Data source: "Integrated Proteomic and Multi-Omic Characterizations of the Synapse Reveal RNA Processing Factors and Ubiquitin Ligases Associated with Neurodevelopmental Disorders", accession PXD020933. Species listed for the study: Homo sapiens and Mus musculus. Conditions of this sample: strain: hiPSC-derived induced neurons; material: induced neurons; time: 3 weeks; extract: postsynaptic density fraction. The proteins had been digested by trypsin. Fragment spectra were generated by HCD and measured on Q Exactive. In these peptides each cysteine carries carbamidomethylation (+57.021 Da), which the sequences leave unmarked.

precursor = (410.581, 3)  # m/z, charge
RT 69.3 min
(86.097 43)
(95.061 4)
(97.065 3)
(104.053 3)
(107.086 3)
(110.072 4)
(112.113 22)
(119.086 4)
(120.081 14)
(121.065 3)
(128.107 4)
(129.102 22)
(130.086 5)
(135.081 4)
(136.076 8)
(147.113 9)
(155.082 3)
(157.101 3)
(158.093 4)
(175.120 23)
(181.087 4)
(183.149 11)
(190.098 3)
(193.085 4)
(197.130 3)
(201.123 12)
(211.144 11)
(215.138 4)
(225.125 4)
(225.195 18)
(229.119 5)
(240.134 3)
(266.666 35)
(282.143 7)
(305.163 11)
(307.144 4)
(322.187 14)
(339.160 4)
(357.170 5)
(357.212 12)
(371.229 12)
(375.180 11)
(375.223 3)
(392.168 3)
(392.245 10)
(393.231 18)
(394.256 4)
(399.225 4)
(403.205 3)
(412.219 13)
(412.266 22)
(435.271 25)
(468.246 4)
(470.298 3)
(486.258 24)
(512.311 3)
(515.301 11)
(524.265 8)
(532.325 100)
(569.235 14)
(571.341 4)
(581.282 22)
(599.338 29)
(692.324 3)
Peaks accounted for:
imm. L/I	86.097
imm. F	120.081
y1-NH3	158.093
y1	175.120
int PL-CO	183.149
int VP	197.130
a2	201.123
int PL	211.144
b2	229.119
y4^2	266.666
y2-NH3	305.163
y2	322.187
b3	357.212
int IKE	371.229
y3	435.271
b4-H2O	468.246
int KEIV	470.298
b4	486.258
y4-NH3	515.301
y4	532.325
b5	599.338
Rank 1: DIKEIVPLFR
Certainty: very strong
Competing matches: none
Monoisotopic mass: 1228.7180 Da
Intensity explained: 57%
Backbone bonds with an ion: 8 of 9
Protein match: T-complex protein 11-like protein 1 (TCP11L1, Q9NUJ3)
Protein positions: 204-213
Neutral mass: 1228.721 Da
Stretches of unproven order: D1-I2